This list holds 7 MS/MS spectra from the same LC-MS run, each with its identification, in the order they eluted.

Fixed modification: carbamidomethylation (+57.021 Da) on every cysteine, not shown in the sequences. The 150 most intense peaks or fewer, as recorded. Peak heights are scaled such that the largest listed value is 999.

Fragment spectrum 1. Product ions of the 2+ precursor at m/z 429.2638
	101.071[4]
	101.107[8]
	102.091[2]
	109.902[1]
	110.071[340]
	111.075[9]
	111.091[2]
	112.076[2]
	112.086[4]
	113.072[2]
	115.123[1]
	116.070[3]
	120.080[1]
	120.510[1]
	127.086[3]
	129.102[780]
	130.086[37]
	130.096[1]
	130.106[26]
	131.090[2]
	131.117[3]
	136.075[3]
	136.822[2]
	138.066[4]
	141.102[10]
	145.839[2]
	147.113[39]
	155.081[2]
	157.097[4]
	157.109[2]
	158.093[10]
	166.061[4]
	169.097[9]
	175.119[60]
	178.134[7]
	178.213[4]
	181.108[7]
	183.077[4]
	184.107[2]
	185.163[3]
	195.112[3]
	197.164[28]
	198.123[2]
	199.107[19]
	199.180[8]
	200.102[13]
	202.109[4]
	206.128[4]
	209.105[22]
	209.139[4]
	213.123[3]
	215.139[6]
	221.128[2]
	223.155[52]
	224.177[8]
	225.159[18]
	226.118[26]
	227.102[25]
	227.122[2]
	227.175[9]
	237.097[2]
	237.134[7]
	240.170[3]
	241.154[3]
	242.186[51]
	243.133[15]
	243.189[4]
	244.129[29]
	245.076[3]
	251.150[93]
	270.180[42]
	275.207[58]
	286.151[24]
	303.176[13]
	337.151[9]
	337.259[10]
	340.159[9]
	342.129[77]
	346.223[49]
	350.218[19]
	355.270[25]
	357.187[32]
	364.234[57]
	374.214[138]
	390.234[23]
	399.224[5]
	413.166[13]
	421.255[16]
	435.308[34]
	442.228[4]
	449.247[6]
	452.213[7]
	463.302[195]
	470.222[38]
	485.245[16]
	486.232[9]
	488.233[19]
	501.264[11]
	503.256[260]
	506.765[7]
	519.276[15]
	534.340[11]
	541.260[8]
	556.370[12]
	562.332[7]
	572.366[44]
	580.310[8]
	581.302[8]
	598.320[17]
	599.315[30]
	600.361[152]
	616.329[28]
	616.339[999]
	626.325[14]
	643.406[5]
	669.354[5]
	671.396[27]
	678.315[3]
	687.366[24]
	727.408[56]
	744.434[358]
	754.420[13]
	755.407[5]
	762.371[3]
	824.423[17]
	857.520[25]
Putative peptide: IKLEAQR
Assignment confidence: 90%
Calculated mass: 856.5131 Da | Explained intensity: 44%
Annotation:
- y5, 616.34
- y6, 744.43
- y4, 503.26
- y3, 374.21
- y1, 175.12
- y6-NH3, 727.41
- b2, 242.19
- y3-NH3, 357.19
- y5-NH3, 599.32
- b3, 355.27
- precursor, 857.52
- y2-NH3, 286.15
- b2-NH3, 225.16
- y4-H2O, 485.25
- internal LE, 243.13
- internal AQ, 200.10
- y2, 303.18
- b3-H2O, 337.26
- y1-NH3, 158.09
- y4-NH3, 486.23
- b2-H2O, 224.18
- immonium K, 101.11
- internal LE-CO, 215.14
- b2 M+1, 243.19
- internal LEAQ, 442.23
- immonium Q, 101.07
- immonium R-NH3, 112.09
- y1-H2O, 157.11

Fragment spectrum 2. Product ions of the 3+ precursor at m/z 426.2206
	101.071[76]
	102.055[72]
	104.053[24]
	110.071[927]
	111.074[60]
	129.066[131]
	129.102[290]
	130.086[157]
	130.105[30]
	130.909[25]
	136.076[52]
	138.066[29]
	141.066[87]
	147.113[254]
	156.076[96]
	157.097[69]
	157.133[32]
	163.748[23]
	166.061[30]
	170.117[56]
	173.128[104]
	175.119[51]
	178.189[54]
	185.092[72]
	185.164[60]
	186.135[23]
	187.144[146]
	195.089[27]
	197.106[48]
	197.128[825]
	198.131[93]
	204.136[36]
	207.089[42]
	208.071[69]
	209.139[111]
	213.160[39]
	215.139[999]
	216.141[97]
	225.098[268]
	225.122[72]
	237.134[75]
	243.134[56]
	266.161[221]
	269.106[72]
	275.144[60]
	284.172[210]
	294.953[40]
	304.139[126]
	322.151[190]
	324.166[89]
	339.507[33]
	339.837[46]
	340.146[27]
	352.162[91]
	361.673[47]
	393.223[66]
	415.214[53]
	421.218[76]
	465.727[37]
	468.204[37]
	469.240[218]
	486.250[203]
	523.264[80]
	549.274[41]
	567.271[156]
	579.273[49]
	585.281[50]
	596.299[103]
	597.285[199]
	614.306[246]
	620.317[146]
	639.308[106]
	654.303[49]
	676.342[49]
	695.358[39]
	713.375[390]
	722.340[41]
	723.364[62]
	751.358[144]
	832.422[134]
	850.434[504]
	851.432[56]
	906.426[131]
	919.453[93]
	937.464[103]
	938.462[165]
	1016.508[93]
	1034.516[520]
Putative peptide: ELPSHVQAMHK
Assignment confidence: 99%
Calculated mass: 1275.6394 Da | Explained intensity: 66% | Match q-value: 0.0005
Annotation:
- a2, 215.14
- immonium H, 110.07
- y9, 1034.52
- y7, 850.43
- y6, 713.38
- y1-H2O, 129.10
- internal SH, 225.10
- y1, 147.11
- y5, 614.31
- y2-H2O, 266.16
- y8 2+, 469.24
- y2, 284.17
- y4, 486.25
- y5-NH3, 597.29
- internal PSH, 322.15
- y1-NH3, 130.09
- internal PSHVQA, 620.32
- internal PSH-H2O, 304.14
- internal HV-CO, 209.14
- y8, 937.46
- a2 M+1, 216.14
- y9-H2O, 1016.51
- y8-H2O, 919.45
- internal SHV, 324.17
- internal PSHV, 421.22
- immonium Q, 101.07
- internal HV, 237.13
- b2-H2O, 225.12
- a1, 102.06
- internal PS, 185.09
- internal MH, 269.11
- internal PS-CO, 157.10
- immonium H M+1, 111.07
- y7 M+1, 851.43
- b2, 243.13
- y3, 415.21
- internal SH-H2O, 207.09
- internal PSHVQ, 549.27
- internal QAMH, 468.20
- y1-H2O M+1, 130.11
- internal AMH, 340.15
- immonium M, 104.05

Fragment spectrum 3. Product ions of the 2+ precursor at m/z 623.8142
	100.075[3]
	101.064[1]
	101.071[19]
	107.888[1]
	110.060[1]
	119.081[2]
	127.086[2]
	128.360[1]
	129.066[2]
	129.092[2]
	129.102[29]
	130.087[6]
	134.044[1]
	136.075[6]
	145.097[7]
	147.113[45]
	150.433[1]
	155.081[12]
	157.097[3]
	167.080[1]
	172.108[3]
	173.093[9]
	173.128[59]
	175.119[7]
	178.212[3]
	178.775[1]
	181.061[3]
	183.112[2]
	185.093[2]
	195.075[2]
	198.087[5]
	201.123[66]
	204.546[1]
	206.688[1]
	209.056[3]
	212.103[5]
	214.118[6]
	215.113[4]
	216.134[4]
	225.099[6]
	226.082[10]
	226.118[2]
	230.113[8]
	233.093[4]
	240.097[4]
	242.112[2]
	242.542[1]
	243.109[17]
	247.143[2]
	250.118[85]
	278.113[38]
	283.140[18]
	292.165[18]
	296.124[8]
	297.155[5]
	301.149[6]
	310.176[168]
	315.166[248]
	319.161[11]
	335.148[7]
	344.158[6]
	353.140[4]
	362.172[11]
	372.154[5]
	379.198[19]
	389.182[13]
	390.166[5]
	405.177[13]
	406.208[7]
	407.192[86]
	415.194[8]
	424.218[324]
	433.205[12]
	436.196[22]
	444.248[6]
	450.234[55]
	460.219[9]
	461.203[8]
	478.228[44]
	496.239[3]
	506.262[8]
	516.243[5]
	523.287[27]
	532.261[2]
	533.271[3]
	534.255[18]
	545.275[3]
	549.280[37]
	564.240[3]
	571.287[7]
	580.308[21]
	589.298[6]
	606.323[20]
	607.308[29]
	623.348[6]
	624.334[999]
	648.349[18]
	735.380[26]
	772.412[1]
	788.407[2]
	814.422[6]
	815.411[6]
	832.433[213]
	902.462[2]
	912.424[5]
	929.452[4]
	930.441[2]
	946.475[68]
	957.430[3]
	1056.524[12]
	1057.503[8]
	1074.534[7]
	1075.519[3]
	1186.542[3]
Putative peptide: ATQNPSVLTCR
Assignment confidence: 99%
Calculated mass: 1245.6136 Da | Explained intensity: 16% | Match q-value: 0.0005
Annotation:
- y7, 832.43
- y8, 946.48
- y4, 549.28
- y6, 735.38
- y3, 436.20
- immonium Q, 101.07
- y5, 648.35
- b3-H2O, 283.14
- b2-H2O, 155.08
- y9-H2O, 1056.52
- b2, 173.09
- b4, 415.19
- y9-NH3, 1057.50
- a2, 145.10
- y1, 175.12
- y9, 1074.53
- y2, 335.15
- internal TQN, 344.16
- b3, 301.15
- y7-NH3, 815.41
- y7-H2O, 814.42
- y8-NH3, 929.45

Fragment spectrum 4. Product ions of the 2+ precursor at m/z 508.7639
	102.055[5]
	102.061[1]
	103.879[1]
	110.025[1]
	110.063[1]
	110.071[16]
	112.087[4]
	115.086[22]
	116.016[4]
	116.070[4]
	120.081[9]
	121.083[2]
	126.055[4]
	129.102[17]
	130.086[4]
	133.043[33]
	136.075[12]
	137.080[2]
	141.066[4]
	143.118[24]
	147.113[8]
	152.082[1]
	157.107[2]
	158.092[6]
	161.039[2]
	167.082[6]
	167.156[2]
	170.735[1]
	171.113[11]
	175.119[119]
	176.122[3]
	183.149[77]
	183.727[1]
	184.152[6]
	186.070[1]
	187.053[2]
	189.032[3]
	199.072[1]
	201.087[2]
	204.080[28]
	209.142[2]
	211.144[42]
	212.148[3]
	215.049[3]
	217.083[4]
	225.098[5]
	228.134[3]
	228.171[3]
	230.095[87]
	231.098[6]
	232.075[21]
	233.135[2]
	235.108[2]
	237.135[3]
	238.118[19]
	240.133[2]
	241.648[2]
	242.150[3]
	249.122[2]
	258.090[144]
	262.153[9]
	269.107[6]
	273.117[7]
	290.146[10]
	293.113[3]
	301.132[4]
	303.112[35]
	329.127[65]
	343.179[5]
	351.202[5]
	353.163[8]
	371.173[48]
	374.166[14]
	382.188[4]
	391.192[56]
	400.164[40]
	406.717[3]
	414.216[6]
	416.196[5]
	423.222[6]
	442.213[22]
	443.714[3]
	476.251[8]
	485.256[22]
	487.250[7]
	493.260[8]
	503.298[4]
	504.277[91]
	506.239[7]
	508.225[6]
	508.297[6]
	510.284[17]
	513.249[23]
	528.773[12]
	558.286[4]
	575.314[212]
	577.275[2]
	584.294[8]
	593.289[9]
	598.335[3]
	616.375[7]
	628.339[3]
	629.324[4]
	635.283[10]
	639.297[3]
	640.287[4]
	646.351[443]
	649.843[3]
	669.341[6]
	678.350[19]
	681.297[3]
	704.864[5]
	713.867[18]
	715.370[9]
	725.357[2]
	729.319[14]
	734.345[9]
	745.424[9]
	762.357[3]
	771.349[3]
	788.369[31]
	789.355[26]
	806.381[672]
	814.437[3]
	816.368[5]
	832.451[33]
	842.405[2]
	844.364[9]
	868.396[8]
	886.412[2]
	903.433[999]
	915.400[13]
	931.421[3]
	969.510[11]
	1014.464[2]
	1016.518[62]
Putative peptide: LPCAALTDR
Assignment confidence: 99%
Calculated mass: 1015.5121 Da | Explained intensity: 86% | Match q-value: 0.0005
Annotation:
- y8, 903.43
- y7, 806.38
- y6, 646.35
- y5, 575.31
- internal PC, 258.09
- y1, 175.12
- y4, 504.28
- internal PC-CO, 230.10
- a2, 183.15
- internal PCA, 329.13
- precursor, 1016.52
- y3, 391.19
- b3, 371.17
- b2, 211.14
- internal PCAA, 400.16
- internal CAA, 303.11
- immonium C(cam), 133.04
- y7-H2O, 788.37
- internal CA-CO, 204.08
- y7-NH3, 789.36
- b5, 513.25
- a5, 485.26
- b4, 442.21
- internal CA, 232.08
- y3-NH3, 374.17
- y2, 290.15
- b3-H2O, 353.16
- y2-NH3, 273.12
- y4-NH3, 487.25
- y1-NH3, 158.09
- internal PC-CO M+1, 231.10
- a4, 414.22
- a2 M+1, 184.15
- a3, 343.18
- internal CAAL, 416.20
- immonium R-NH3, 112.09
- y5-NH3, 558.29
- y6-NH3, 629.32
- internal TD, 217.08
- y6-H2O, 628.34
- b2 M+1, 212.15
- y1 M+1, 176.12
- b8, 842.41
- y8-NH3, 886.41
- y1-H2O, 157.11
- internal TD-H2O, 199.07

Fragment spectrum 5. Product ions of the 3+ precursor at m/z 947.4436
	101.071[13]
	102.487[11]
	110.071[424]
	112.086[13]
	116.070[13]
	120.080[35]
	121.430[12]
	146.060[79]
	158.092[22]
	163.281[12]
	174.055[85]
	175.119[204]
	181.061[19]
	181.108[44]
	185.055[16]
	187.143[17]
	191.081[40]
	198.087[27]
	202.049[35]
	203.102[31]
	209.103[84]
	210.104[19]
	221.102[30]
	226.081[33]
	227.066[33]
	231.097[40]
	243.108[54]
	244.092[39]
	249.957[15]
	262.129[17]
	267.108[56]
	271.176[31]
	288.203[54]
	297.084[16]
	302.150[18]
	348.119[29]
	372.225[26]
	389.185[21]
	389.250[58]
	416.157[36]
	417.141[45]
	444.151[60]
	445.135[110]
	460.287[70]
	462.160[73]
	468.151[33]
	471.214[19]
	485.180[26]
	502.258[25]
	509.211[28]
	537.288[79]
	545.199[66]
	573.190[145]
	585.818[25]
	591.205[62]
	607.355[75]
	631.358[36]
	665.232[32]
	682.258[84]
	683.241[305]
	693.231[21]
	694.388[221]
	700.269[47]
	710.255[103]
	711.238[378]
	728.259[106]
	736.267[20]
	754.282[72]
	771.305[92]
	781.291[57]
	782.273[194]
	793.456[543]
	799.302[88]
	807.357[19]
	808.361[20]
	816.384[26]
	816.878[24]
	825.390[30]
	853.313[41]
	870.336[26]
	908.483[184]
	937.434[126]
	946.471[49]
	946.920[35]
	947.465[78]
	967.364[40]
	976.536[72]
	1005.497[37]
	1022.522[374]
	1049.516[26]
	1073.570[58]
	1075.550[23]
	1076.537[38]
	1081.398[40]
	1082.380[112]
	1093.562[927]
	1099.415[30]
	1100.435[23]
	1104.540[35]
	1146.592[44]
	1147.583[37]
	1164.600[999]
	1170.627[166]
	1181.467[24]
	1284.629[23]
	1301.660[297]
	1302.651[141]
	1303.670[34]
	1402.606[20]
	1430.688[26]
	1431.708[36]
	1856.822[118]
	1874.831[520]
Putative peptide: TEEPASDKGSEAEAHMPPPFTPYVPR
Assignment confidence: 90%
Calculated mass: 2839.3123 Da | Explained intensity: 16% | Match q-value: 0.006
Annotation:
- immonium H, 110.07
- y11, 1301.66
- y1, 175.12
- y10, 1170.63
- y9 2+, 537.29
- y8, 976.54
- y9, 1073.57
- b2, 231.10
- y5, 631.36
- immonium F, 120.08
- y20-H2O 2+, 1104.54
- a2, 203.10
- y10 2+, 585.82
- y11-NH3, 1284.63
- y1-NH3, 158.09
- b14, 1402.61
- immonium R-NH3, 112.09

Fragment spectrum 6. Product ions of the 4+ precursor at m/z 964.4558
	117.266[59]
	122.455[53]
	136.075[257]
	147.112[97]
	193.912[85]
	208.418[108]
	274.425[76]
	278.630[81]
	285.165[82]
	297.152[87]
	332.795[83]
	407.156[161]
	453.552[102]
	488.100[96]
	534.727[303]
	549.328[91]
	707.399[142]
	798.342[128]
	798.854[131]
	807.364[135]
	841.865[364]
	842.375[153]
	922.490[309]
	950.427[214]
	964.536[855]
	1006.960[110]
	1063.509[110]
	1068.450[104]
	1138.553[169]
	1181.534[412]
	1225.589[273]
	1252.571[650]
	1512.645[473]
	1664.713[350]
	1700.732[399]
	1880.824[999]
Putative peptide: RQDWSEHEIAMETSPTIIYQDVSSESQSATSTIK
Assignment confidence: 90%
Calculated mass: 3853.7952 Da | Explained intensity: 68% | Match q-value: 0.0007
Annotation:
- b16-H2O, 1880.82
- b10, 1252.57
- b12, 1512.65
- b9, 1181.53
- b14, 1700.73
- b14-H2O 2+, 841.87
- y9, 922.49
- b8 2+, 534.73
- y12, 1225.59
- immonium Y, 136.08
- y11, 1138.55
- internal YQD, 407.16
- y7, 707.40
- b13 2+, 807.36
- b13-NH3 2+, 798.85
- b13-H2O 2+, 798.34
- b8, 1068.45
- y1, 147.11
- y5, 549.33
- b2, 285.17

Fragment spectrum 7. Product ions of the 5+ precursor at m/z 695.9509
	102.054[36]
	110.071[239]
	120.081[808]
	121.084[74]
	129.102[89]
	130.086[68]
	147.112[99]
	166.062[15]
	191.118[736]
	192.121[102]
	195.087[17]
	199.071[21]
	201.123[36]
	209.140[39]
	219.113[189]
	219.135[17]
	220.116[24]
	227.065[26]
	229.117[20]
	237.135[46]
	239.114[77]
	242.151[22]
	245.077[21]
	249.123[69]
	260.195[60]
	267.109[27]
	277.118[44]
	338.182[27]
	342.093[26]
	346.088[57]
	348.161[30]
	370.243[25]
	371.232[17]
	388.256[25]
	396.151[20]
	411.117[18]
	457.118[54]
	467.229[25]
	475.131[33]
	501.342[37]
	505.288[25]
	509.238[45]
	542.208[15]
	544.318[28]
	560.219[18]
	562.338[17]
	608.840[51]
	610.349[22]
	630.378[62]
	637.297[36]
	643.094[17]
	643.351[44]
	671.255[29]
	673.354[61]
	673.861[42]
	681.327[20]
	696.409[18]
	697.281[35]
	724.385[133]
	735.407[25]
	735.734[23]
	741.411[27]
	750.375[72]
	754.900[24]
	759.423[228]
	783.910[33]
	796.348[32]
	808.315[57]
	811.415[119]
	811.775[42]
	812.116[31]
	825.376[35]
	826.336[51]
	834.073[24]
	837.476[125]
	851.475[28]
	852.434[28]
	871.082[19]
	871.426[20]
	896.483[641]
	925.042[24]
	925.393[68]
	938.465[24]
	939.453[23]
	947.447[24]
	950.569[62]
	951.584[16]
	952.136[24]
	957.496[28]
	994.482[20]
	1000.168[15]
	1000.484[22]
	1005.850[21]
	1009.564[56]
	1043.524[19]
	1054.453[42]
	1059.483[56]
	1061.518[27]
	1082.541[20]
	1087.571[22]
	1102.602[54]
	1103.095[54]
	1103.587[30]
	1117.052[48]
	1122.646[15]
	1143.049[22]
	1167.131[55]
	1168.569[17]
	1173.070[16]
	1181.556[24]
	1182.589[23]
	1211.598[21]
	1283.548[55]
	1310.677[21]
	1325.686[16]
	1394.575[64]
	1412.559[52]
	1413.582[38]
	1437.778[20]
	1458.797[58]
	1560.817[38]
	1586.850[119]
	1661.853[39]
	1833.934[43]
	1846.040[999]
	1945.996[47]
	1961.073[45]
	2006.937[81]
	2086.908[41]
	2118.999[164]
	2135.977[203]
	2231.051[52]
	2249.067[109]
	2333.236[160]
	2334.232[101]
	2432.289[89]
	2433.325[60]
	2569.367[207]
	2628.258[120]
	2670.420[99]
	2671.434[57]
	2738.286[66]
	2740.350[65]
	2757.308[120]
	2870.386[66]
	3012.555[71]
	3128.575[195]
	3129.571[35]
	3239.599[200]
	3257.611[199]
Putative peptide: AFEDDDITHVEGSVDPIRDIEIIHEELQLK
Assignment confidence: 99%
Calculated mass: 3474.7155 Da | Explained intensity: 63% | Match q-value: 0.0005
Annotation:
- y15, 1846.04
- immonium F, 120.08
- a2, 191.12
- y7, 896.48
- immonium H, 110.07
- y6, 759.42
- y22, 2569.37
- y28-H2O, 3239.60
- y28, 3257.61
- y27, 3128.58
- b2, 219.11
- y20, 2333.24
- a2 M+1, 192.12
- y20 M+1, 2334.23
- y23, 2670.42
- y1, 147.11
- y1-H2O, 129.10
- y21, 2432.29
- internal TH, 239.11
- immonium F M+1, 121.08
- internal FE-CO, 249.12
- y1-NH3, 130.09
- y5, 630.38
- y2, 260.20
- internal DDD, 346.09
- y23 M+1, 2671.43
- y8, 1009.56
- y20 2+, 1167.13
- y19 2+ M+1, 1103.10
- y19 2+, 1102.60
- internal HV, 237.14
- y16, 1961.07
- internal IHEE, 509.24
- internal FE, 277.12
- internal HV-CO, 209.14
- y4, 501.34
- immonium E, 102.05
- internal DI-CO, 201.12
- y27 M+1, 3129.57
- internal EDDD, 475.13
- b3, 348.16
- internal HE, 267.11
- y6-H2O, 741.41
- internal THV, 338.18
- internal ED-H2O, 227.07
- y8 2+, 505.29
- y3, 388.26
- y3-H2O, 370.24
- y19 3+, 735.41
- b2 M+1, 220.12
- internal LQ, 242.15
- internal ED, 245.08
- internal DI, 229.12
- internal HEE, 396.15
- y27 3+, 1043.52
- y3-NH3, 371.23
- y9, 1122.65

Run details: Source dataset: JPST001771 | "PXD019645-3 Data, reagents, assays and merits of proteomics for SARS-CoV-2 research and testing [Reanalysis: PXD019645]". Protein digestion was performed with trypsin. What were the spectra measured on? Orbitrap Fusion Lumos.